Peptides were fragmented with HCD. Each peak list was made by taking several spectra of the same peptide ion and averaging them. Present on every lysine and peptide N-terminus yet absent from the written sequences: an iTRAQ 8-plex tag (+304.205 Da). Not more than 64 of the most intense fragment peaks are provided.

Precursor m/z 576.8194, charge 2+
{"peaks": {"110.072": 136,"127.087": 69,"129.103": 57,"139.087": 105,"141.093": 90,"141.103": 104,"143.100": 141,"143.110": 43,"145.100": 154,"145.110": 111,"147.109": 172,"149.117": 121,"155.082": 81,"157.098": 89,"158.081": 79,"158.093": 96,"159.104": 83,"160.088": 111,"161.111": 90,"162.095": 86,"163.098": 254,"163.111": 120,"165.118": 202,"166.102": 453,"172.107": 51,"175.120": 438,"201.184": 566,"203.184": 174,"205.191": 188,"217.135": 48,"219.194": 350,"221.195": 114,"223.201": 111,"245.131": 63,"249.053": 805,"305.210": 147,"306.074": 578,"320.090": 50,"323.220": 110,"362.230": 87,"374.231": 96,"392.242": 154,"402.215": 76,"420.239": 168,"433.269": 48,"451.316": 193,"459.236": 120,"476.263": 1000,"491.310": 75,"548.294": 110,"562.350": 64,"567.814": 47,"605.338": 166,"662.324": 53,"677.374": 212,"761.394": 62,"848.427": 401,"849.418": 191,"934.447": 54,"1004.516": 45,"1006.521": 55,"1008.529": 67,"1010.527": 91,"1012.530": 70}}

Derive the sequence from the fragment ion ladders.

Precursor m/z 576.8194 at 2+ works out to 1151.624 Da neutral mass.

y ladder as read from the C-terminus, with water plus a proton (19.018) as the base:
y1 175.120: +156.102 = R
y ion 476.263: +301.143 = an unresolved gap
y ion 662.324: +186.061 = tentatively W, or A + D, or E + G, order unknown
y ion 761.394: +99.070 = V
Mass difference, last y ion to MH+: 391.24 = S with the terminal +304.21

Reading from the N-terminal end, the b series starts at a proton (1.007):
b1 392.242: +391.235 = S with the terminal +304.21
b2 491.310: +99.068 = V
b3 562.350: +71.040 = A
b4 677.374: +115.024 = D

From these steps alone: SVAD[301.143]R.

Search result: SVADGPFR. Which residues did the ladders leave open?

301.143: GPF, 301.143 by calculation
The peptide's calculated mass is 1151.624 Da.

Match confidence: 99%
Labelled peaks:
175.120	y(1) +R
476.263	y(4) +GPF
662.324	y(6) +AD
761.394	y(7) +V
392.242	b(1) +S
491.310	b(2) +V
562.350	b(3) +A
677.374	b(4) +D
158.093	y(1)-NH3
402.215	y(3)-NH3
459.236	y(4)-NH3
567.814	prec-H2O++
305.210	intact tag